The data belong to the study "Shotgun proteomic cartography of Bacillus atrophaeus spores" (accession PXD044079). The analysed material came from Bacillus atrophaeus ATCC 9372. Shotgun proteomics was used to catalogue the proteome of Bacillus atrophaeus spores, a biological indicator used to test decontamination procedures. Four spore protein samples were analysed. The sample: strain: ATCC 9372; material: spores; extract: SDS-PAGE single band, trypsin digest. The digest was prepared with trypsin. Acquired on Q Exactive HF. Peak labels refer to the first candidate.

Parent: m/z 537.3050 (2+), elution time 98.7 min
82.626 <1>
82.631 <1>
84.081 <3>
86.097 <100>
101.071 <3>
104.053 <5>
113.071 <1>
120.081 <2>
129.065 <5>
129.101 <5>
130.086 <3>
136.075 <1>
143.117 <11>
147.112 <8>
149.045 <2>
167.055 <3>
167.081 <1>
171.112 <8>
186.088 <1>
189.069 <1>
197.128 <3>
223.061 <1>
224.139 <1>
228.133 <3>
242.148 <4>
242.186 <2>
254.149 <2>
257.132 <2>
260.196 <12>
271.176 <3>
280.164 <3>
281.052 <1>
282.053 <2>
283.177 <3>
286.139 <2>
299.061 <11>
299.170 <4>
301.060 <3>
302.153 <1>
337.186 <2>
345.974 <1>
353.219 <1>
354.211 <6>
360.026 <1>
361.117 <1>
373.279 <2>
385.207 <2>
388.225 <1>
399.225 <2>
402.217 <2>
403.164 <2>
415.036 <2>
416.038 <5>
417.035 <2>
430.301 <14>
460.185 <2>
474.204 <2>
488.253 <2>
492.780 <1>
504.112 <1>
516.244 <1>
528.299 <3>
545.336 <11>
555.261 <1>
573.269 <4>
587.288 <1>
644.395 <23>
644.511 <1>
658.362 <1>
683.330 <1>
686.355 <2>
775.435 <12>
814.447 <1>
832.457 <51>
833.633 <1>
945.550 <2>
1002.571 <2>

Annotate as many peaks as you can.
84.081 (immonium K-NH3), 86.097 (immonium L/I), 101.071 (a2), 104.053 (immonium M), 129.065 (b2), 129.101 (y1-H2O), 130.086 (y1-NH3), 143.117 (internal GL-CO), 147.112 (y1), 171.112 (internal GL), 189.069 (internal GM), 224.139 (b3-H2O), 228.133 (internal GLG), 242.148 (b3), 242.186 (y2-H2O), 260.196 (y2), 271.176 (a4), 286.139 (internal DGI), 299.170 (b4), 302.153 (internal LGM), 373.279 (y3), 385.207 (internal VDGI), 388.225 (y7++), 399.225 (internal DGIL), 403.164 (internal GMVD), 430.301 (y4), 492.780 (y10-H2O++), 528.299 (precursor-H2O++), 644.395 (y6), 775.435 (y7), 814.447 (y8-H2O), 832.457 (y8)

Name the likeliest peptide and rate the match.
AGLGMVDGILK - 99%

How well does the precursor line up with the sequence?
From the calculated m/z, 537.3048, an error of +0.4 ppm follows.